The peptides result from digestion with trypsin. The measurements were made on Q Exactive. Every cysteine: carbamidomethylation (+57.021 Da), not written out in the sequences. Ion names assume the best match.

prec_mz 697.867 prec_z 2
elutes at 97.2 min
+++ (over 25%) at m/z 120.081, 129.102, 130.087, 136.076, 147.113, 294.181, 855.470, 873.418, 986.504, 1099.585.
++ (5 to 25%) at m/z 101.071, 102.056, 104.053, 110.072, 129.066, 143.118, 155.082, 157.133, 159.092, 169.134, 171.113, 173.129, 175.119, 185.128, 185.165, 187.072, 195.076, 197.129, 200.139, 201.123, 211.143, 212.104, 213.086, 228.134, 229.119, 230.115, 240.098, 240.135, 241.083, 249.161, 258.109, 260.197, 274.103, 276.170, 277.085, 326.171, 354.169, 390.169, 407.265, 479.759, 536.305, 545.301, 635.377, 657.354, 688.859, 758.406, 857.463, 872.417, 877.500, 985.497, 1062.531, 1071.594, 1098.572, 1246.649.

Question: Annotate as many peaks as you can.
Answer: 101.071: a1, 102.056: imm. E, 104.053: imm. M, 120.081: imm. F, 129.102: y1-H2O, 130.087: y1-NH3, 147.113: y1, 230.115: a2, 240.098: b2-H2O, 241.083: b2-NH3, 258.109: b2, 260.197: y2, 354.169: b3-NH3, 390.169: internal ELM(ox), 407.265: y3, 536.305: y4, 635.377: y5, 688.859: precursor-H2O²⁺, 877.500: y7

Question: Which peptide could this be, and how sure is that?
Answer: QELM(ox)EIVEFLK, 0.99